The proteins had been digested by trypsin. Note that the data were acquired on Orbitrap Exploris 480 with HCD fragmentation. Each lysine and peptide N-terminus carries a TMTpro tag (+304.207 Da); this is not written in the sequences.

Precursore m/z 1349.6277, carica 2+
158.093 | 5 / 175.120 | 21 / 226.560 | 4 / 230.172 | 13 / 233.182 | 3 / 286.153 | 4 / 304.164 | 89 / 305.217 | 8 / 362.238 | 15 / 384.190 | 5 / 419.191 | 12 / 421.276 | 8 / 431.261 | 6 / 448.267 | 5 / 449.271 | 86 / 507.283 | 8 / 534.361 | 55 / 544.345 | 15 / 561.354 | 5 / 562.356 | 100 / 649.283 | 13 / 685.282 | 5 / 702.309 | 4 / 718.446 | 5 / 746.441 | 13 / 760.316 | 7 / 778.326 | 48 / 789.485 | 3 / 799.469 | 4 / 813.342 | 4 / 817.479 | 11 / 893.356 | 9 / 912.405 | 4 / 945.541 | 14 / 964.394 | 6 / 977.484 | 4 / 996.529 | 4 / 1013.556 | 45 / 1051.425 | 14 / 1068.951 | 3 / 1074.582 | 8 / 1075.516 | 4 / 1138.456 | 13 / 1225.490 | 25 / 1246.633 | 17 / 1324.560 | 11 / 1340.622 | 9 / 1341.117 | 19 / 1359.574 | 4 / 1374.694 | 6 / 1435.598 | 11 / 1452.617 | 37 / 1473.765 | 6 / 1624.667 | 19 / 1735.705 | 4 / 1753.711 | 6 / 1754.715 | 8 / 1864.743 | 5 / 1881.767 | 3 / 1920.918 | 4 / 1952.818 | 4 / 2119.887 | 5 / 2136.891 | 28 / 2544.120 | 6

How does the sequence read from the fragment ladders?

Precursor neutral mass is 2697.241 Da (m/z 1349.6277, charge state 2+).

The y ladder begins at 19.018 (water plus a proton) and is read from the C-terminus:
y1 175.120: +156.102 = R
y2 304.164: +129.044 = E
y3 419.191: +115.027 = D
y5 649.283: +230.092 = possibly E + T, or M + V
y6 778.326: +129.043 = E
y7 893.356: +115.030 = D
y8 964.394: +71.038 = A
y9 1051.425: +87.031 = S
y10 1138.456: +87.031 = S
y11 1225.490: +87.034 = S
y12 1324.560: +99.070 = V
y13 1452.617: +128.057 = Q
y15 1624.667: +172.050 = possibly D + G
y16 1753.711: +129.044 = E
y17 1881.767: +128.056 = Q
y18 1952.818: +71.051 = A
y20 2136.891: +184.073 = possibly P + S
Last y ion to MH+: 561.36 = possibly R + T, after taking off the terminal +304.21

The b ladder begins at 1.007 (a proton) and is read from the N-terminus:
b1 362.238: +361.231 = G with the terminal +304.21
b2 449.271: +87.033 = S
b3 562.356: +113.085 = L/I
b5 746.441: +184.085 = possibly P + S
b6 817.479: +71.038 = A
b7 945.541: +128.062 = Q
b8 1074.582: +129.041 = E
b10 1246.633: +172.051 = possibly D + G
b11 1374.694: +128.061 = Q
b12 1473.765: +99.071 = V
b? 1920.918: +447.153 = residues not identified by this step

Result: GSL(184.085 Da)AQE(172.051 Da)QVSSSADE(230.092 Da)DER, incomplete where a mass is shown. L = Leu or Ile.

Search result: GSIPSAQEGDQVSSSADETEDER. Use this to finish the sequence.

PS accounts for the 184.085 gap (calc. 184.085).
GD accounts for the 172.051 gap (calc. 172.048).
TE accounts for the 230.092 gap (calc. 230.090).
Calculated mass 2697.217 Da; observed 2697.241 Da.

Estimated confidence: 99%
Assigned peaks: 562.356 b3, 304.164 y2, 449.271 b2, 534.361 a3, 778.326 y6, 1452.617 y13, 2136.891 y20, 1225.490 y11, 175.120 y1, 1341.117 prec-NH3^2, 1624.667 y15, 1246.633 b10, 544.345 b3-H2O, 362.238 b1, 1051.425 y9, 945.541 b7, 746.441 b5, 649.283 y5, 1138.456 y10, 419.191 y3, 817.479 b6, 1435.598 y13-NH3, 1324.560 y12, 1340.622 prec-H2O^2, 893.356 y7, 1074.582 b8, 305.217 whole tag, 1754.715 y16 M+1, 421.276 a2, 760.316 y6-H2O, 1374.694 b11, 1473.765 b12, 964.394 y8, 431.261 b2-H2O, 1753.711 y16, 1864.743 y17-NH3, 158.093 y1-NH3, 718.446 a5, 384.190 internal PSAQ, 799.469 b6-H2O, 1735.705 y16-H2O, 1952.818 y18, 286.153 y2-H2O, 1920.918 b17, 1881.767 y17, 789.485 a6, 1068.951 y20^2